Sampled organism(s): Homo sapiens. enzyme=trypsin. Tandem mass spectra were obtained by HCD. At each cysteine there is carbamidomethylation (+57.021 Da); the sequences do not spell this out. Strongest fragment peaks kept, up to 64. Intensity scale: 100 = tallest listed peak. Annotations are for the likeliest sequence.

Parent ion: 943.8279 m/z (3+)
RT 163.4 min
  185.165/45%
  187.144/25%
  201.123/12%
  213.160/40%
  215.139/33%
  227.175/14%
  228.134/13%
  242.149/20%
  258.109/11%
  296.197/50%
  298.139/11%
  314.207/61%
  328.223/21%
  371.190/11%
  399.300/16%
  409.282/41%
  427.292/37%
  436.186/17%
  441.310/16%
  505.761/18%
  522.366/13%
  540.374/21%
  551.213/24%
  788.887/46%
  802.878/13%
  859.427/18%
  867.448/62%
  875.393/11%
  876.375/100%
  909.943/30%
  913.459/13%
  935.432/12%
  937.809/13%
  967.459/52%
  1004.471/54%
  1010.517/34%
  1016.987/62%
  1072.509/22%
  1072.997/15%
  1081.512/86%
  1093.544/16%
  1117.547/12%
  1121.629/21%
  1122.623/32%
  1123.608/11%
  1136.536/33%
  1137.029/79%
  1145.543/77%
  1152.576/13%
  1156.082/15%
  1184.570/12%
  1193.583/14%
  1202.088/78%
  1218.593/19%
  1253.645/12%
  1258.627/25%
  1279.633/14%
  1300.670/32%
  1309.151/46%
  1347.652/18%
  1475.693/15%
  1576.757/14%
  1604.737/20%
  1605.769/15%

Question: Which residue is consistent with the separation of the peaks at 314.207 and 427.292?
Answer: The gap amounts to 113.085; the matching residue is leucine or isoleucine (L/I) at residue mass 113.084.

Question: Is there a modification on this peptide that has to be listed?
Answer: Yes. What should be reported: deamidation on Q23.

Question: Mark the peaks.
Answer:
436.186,y3 +CQ[+0.9840]K
551.213,y4 +D
876.375,y7 +PLD
1004.471,y8 +K
1117.547,y9 +I
1218.593,y10 +T
1347.652,y11 +E
1475.693,y12 +Q
1604.737,y13 +E
802.878,y13++
859.427,y14++ +I
909.943,y15++ +T
967.459,y16++ +D
1016.987,y17++ +V
1081.512,y18++ +E
1145.543,y19++ +Q
1202.088,y20++ +L
1258.627,y21++ +L
1309.151,y22++ +T
213.160,b2 +LV
314.207,b3 +T
427.292,b4 +L
540.374,b5 +L
1072.509,y18-H2O++
1072.997,y18-NH3++
1136.536,y19-H2O++
1137.029,y19-NH3++
296.197,b3-H2O
409.282,b4-H2O
522.366,b5-H2O
185.165,a2
937.809,parent-H2O+++
187.144,int(TL-CO)
201.123,int(VT)
215.139,int(TL)
227.175,int(LL)
242.149,int(LQ)
258.109,int(QE)
328.223,int(TLL)
371.190,int(LQE)

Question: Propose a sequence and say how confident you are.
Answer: LVTLLQEVDTIEQETIKPLDDCQ[+0.9840]K
Est. probability: 0.99

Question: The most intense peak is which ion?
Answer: The ion observed at m/z 876.375 is y7. It represents the last 7 residues (PLDDCQK), charge 1+.

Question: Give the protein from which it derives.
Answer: Cytokine receptor-like factor 3 (CRLF3, Q8IUI8), residues 74 to 97.